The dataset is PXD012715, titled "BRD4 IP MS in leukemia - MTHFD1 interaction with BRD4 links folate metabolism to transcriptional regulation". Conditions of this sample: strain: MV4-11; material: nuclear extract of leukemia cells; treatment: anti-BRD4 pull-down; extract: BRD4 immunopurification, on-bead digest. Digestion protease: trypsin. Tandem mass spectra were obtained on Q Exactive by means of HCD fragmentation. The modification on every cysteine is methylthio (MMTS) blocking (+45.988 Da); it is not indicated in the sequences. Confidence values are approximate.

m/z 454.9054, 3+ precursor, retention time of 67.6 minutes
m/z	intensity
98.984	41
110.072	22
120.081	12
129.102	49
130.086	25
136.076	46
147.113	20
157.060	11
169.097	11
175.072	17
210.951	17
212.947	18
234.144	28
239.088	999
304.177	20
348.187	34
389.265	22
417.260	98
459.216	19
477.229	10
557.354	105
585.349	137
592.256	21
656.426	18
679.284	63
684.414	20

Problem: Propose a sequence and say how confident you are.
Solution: {"RFLPAVSDENSK": "confident"}

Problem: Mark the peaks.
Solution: 120.08: Imm-F, 129.10: y1-18, 130.09: y1-17, 147.11: y1, 234.14: y2, 304.18: b2, 348.19: y3, 389.27: a3, 417.26: b3, 459.22: y4-18, 477.23: y4, 557.35: a5, 585.35: b5, 592.26: y5, 656.43: a6, 679.28: y6, 684.41: b6

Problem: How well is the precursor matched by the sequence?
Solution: We calculate m/z 454.9053, so the error is +0.3 ppm.

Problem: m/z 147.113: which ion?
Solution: That peak, m/z 147.113, is y1: the last residue (K), charge 1+.